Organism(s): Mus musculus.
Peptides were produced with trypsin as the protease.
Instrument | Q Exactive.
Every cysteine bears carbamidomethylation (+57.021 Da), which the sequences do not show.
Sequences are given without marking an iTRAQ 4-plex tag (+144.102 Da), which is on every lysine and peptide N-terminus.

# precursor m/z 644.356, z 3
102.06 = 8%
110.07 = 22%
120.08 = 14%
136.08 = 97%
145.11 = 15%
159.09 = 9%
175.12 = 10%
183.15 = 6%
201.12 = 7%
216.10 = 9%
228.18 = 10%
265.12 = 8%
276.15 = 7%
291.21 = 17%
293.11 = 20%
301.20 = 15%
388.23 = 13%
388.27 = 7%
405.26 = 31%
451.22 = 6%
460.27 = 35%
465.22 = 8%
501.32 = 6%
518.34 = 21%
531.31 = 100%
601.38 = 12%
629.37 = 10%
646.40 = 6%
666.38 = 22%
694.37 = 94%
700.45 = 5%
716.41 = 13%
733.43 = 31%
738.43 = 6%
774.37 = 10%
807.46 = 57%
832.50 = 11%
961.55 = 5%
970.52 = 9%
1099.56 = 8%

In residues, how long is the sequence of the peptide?
Residue count: 14.

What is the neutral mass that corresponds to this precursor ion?
Neutral mass: 1930.046 Da; formula: (m/z − 1.00728) × 3.

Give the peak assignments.
405.26: y2, 518.34: y3, 646.40: y4, 733.43: y5, 832.50: y6, 961.55: y7, 276.15: b1, 460.27: b3, 531.31: b4, 694.37: b5, 807.46: b6, 970.52: b7, 1099.56: b8, 388.23: y2-NH3, 501.32: y3-NH3, 629.37: y4-NH3, 716.41: y5-NH3, 666.38: a5, 216.10: internal SQ, 265.12: internal YE-CO, 293.11: internal YE, 601.38: internal SQLK, 102.06: immonium E, 136.08: immonium Y, 145.11: tag ion

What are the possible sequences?
MLAAYLYEVSQLKN, 99%

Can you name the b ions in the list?
b1, b3, b4, b5, b6, b7 and b8.

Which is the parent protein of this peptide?
Cytosolic non-specific dipeptidase (Cndp2, Q9D1A2), residues 462 to 475.

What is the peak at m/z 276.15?
mz=276.15; ion=b1; description=the first residue (M), charge 1+